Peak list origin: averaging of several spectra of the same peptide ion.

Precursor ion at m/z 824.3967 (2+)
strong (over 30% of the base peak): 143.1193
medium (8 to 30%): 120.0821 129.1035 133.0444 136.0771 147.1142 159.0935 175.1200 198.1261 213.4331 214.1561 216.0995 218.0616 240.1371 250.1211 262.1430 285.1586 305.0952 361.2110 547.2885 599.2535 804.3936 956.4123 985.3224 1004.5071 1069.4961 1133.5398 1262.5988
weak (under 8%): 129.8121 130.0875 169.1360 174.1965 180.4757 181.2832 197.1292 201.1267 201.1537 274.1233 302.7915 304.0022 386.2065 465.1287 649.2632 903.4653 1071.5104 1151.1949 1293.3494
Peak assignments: y1 at 147.11; y2 at 262.14; y3 at 361.21; y4 at 547.29; y6 at 804.39; y7 at 903.47; y8 at 1004.51; y10 at 1262.60; b2 at 285.16; b3 at 386.21; y1-H2O at 129.10; y1-NH3 at 130.09; a1 at 143.12; int. TV at 201.13; int. NT at 216.10; immonium W at 159.09
Ranking:
1. (+57.02)-LNTEETVQEWVDK (firm, 99%)
Molecular formula: C71H110N18O27
Monoisotopic mass: 1646.7788 Da
Explained intensity: 47%
Protein: Tyrosine--tRNA ligase (tyrS, P0AGJ9)
Protein positions: 91-103
Taxon: Escherichia coli

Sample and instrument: The sample originates from Escherichia coli. Fragmentation was done with HCD.